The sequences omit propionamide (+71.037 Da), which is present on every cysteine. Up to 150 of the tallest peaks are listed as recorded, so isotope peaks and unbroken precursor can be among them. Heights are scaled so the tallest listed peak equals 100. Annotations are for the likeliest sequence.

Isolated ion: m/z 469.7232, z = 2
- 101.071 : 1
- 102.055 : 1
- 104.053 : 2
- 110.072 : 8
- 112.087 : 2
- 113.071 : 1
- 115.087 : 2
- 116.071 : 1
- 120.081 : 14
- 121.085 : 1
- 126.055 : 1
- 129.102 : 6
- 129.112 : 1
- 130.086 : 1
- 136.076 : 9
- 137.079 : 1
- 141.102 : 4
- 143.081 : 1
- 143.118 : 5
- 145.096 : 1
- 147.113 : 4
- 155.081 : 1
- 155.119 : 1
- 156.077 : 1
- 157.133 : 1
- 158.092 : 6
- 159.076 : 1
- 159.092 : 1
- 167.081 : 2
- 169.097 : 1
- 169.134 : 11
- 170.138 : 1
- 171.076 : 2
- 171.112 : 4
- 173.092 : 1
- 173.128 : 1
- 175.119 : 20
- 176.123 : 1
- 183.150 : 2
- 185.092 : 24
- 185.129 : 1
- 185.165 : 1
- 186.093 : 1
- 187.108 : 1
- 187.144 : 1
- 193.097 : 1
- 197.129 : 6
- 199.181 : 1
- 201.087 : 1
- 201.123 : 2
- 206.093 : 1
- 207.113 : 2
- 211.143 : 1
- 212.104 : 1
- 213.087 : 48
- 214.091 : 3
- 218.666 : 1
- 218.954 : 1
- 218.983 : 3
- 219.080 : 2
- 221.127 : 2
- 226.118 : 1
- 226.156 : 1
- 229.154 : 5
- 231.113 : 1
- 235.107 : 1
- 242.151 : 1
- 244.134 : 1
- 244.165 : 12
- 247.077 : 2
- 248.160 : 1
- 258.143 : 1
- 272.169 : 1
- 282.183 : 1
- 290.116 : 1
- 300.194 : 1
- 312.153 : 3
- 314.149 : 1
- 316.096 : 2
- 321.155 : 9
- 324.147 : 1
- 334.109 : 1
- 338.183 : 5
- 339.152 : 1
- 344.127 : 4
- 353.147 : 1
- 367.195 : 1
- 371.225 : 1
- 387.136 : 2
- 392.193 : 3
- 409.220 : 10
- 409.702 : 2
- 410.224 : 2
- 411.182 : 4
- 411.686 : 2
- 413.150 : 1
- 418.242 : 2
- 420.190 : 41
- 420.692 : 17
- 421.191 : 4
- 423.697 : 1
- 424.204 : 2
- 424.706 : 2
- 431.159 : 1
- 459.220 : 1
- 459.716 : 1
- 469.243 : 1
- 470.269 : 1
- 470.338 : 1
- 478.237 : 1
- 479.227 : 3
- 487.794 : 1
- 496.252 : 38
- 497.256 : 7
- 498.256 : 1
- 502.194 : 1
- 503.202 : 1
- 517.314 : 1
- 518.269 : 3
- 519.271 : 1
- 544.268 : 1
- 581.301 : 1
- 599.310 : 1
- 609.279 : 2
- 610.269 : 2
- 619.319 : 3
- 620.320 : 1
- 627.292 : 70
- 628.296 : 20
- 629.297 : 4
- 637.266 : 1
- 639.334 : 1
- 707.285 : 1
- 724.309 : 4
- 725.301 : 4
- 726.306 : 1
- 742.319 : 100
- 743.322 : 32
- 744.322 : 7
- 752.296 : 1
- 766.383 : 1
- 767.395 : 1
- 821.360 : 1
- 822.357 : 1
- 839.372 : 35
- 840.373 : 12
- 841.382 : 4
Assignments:
175.119: y1 +R
338.183: y2 +Y
409.220: y3 +A
496.252: y4 +S
627.292: y5 +M
314.149: y5^2
742.319: y6 +D
839.372: y7 +P
420.190: y7^2
197.129: b2 +VP
312.153: b3 +D
158.092: y1-NH3
321.155: y2-NH3
392.193: y3-NH3
478.237: y4-H2O
479.227: y4-NH3
609.279: y5-H2O
610.269: y5-NH3
724.309: y6-H2O
821.360: y7-H2O
411.182: y7-H2O^2
169.134: a2
159.076: internal-SA
185.092: internal-PD-CO
207.113: internal-AY-CO
213.087: internal-PD
219.080: internal-MS
235.107: internal-AY
247.077: internal-DM
290.116: internal-MSA
316.096: internal-DMS-H2O
334.109: internal-DMS
344.127: internal-PDM
431.159: internal-PDMS
502.194: internal-PDMSA
104.053: Imm-M
112.087: Imm-R-NH3
129.112: Imm-R
136.076: Imm-Y
137.079: Imm-Y 13C
170.138: a2 13C
176.123: y1 13C
214.091: internal-PD 13C
410.224: y3 13C
411.686: y7-H2O^2 13C
420.692: y7^2 13C
421.191: y7^2 13C2
497.256: y4 13C
498.256: y4 13C2
503.202: internal-PDMSA 13C
628.296: y5 13C
629.297: y5 13C2
743.322: y6 13C
744.322: y6 13C2
840.373: y7 13C
841.382: y7 13C2
Top hit: VPDMSAYR
Assignment confidence: very strong
Also possible: none found
Share of listed intensity explained: 80%
Cleavages seen: 7 of 7
Precursor neutral mass: 937.432 Da
Residues whose order the peaks leave open: none

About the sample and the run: The proteins were cleaved with trypsin. Instrument for these spectra: Q Exactive.